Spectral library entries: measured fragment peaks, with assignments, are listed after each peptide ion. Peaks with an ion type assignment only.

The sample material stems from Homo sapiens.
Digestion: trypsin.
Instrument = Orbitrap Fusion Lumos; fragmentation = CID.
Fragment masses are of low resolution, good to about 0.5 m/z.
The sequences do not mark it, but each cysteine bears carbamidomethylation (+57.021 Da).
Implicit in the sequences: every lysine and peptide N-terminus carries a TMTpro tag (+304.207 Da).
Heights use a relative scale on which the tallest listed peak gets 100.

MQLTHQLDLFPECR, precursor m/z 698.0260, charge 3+
moz = 335.25, I = 18, ann = y2
moz = 458.27, I = 15, ann = b5^2
moz = 522.33, I = 70, ann = b6^2
moz = 561.27, I = 47, ann = y4
moz = 564.38, I = 8, ann = b2
moz = 578.81, I = 30, ann = b7^2
moz = 580.40, I = 10, ann = y9-H2O^2
moz = 636.49, I = 100, ann = b8^2
moz = 657.97, I = 20, ann = y10^2
moz = 660.29, I = 6, ann = b3-NH3
moz = 692.28, I = 46, ann = precursor-H2O^3
moz = 708.22, I = 21, ann = y5 or y11^2
moz = 755.99, I = 11, ann = y12-H2O^2
moz = 766.37, I = 38, ann = b10^2
moz = 778.43, I = 22, ann = b4
moz = 821.30, I = 36, ann = y6
moz = 822.39, I = 8, ann = y6+i
moz = 879.54, I = 19, ann = b12^2
moz = 915.31, I = 8, ann = b5
moz = 936.45, I = 28, ann = y7
moz = 1049.63, I = 33, ann = y8
moz = 1177.62, I = 10, ann = y9
Estimated confidence: almost certain, 99%